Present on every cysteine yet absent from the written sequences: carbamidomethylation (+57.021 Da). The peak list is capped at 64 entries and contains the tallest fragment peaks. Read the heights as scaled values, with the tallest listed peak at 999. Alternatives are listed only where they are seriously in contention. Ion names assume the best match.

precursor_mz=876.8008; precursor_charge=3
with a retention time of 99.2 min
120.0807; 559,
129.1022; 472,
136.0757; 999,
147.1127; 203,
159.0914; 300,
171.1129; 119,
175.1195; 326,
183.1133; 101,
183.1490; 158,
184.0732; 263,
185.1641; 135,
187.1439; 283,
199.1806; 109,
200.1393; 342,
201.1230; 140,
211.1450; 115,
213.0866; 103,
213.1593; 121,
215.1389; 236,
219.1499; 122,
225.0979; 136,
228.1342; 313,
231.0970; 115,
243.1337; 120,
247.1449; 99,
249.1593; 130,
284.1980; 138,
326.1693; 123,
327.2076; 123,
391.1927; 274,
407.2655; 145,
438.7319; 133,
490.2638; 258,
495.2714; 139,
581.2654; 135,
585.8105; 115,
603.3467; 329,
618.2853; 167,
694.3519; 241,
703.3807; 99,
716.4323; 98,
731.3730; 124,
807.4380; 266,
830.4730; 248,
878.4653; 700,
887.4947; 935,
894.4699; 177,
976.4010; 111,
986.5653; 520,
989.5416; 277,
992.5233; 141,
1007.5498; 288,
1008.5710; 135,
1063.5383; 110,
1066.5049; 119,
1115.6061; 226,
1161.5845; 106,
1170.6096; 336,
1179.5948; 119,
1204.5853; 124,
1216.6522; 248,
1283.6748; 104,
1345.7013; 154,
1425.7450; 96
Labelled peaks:
y1: 175.1195
y3: 391.1927
y4: 490.2638
y5: 603.3467
y6: 716.4323
y7: 830.4730
y8: 887.4947
y9: 986.5653
y10: 1115.6061
y11: 1216.6522
y12: 1345.7013
b2: 225.0979
b5: 581.2654
b6: 694.3519
b7: 807.4380
b8: 894.4699
b9: 1007.5498
b10: 1170.6096
b10^2+: 585.8105
b8-H2O^2+: 438.7319
b9-H2O: 989.5416
b9-H2O^2+: 495.2714
int(IS-H2O): 183.1133
int(IV-CO): 185.1641
int(LN-CO): 200.1393
int(IS): 201.1230
int(ET-H2O): 213.0866
int(IV): 213.1593
int(EI-CO): 215.1389
int(LN): 228.1342
int(ET): 231.0970
int(EI): 243.1337
immonium Y: 136.0757
What it could be:
- SHLNEIISLYLETEVGNIIVSER, high, 99%
Calculated mass: 2627.3806 Da | Precursor error: -0.0 ppm | Protein match: Complement C4B (Chido/Rodgers blood group) (LOC127366977, A0A8C4ES51) | Protein positions: 49-71 | Protein's organism: Dicentrarchus labrax | Precursor neutral mass: 2627.381 Da | Residues whose order the peaks leave open: S1-H2, L3-E5, S21-E22

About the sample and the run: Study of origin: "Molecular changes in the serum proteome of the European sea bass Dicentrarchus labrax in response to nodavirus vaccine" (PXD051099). Sample source (organism): Dicentrarchus labrax. Proteolysis was carried out with trypsin. Measurements were performed with Orbitrap Exploris 480 as the instrument.